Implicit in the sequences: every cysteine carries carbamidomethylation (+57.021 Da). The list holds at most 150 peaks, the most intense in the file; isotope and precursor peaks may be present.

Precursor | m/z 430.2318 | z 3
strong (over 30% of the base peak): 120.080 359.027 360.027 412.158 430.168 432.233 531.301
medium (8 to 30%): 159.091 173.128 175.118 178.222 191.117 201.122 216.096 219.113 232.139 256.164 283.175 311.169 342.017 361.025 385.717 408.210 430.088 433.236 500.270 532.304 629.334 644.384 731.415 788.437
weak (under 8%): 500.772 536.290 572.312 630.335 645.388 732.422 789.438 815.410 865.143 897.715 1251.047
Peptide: FAALAWGPKDGR
Match probability: 99%
Molecular formula: C60H89N17O15 | Explained intensity: 26% | Bonds covered: 7 of 11 | Protein match: Hydrolase, alpha/beta fold family protein (MSMEG_1998, A0QTX4) | Position in protein: 16-27 | Measured neutral mass: 1287.674 Da
Fragment assignments: 175.12 = y1; 232.14 = y2; 572.31 = y5; 629.33 = y6; 815.41 = y7; 408.21 = y7^2; 500.27 = y9^2; 219.11 = b2; 191.12 = a2; 256.16 = int(AAL); 283.18 = int(GPK); 120.08 = imm F; 159.09 = imm W; 500.77 = y9^2 iso1; 630.34 = y6 iso1
Likely interfering peptide: AGSLVAWR/2 at m/z 430.24, with 216.10 = b3; 432.23 = y3; 531.30 = y4; 644.38 = y5; 731.42 = y6; 788.44 = y7

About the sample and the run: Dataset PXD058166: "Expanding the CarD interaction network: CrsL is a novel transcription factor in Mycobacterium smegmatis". The biological source of the sample is Mycolicibacterium smegmatis. The sample: material: cells; genotype: ApeB-FLAG; treatment: anhydrotetracycline induction; dose: 10 ng/mL anhydrotetracycline; time: stationary phase (24 h); medium: Middlebrook 7H9 with 0.2% glycerol and 0.05% Tween 80; extract: anti-FLAG immunoprecipitation eluate. Protease for the digest: trypsin. Setup: Orbitrap Fusion Lumos, HCD.